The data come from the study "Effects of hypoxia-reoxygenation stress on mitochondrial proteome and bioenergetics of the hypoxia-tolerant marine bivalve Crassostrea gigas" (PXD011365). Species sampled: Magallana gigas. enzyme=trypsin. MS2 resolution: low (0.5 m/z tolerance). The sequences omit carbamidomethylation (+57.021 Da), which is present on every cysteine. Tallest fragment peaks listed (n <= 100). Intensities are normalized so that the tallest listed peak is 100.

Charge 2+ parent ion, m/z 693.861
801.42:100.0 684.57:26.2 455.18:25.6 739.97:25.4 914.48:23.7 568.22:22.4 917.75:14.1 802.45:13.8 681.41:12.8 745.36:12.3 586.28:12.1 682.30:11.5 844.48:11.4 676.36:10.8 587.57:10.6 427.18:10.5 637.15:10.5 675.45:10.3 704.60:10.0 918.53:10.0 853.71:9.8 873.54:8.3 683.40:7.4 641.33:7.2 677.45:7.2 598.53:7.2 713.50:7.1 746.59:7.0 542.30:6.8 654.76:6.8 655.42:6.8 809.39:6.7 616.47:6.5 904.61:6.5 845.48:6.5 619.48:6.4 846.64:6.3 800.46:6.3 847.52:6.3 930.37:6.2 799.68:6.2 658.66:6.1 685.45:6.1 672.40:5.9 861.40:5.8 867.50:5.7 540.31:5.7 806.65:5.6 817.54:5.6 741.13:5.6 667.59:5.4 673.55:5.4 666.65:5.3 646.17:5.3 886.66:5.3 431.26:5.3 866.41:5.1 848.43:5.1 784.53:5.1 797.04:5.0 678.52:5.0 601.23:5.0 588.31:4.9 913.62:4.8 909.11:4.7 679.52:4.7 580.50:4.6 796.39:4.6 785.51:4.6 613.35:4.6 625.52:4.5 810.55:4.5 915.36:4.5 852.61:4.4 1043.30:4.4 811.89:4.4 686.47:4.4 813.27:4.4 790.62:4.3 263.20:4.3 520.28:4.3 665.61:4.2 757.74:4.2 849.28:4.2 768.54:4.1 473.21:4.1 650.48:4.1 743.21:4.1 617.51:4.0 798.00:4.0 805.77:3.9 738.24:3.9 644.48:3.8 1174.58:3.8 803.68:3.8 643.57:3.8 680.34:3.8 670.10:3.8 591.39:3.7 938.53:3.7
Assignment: EEDVIPLAIMEK - 90%
Chemical formula: C61H103N13O21S
Bond coverage: 5 of 11
Observed mass: 1385.707 Da
Stretches of unproven order: E1-V4, I9-K12
Annotation: 455.18 (b4-H2O), 473.21 (b4), 520.28 (y4), 568.22 (b5-H2O), 586.28 (b5), 591.39 (y5), 704.60 (y6), 796.39 (b7), 801.42 (y7), 802.45 (y7 isotope), 867.50 (b8), 914.48 (y8), 915.36 (y8 isotope)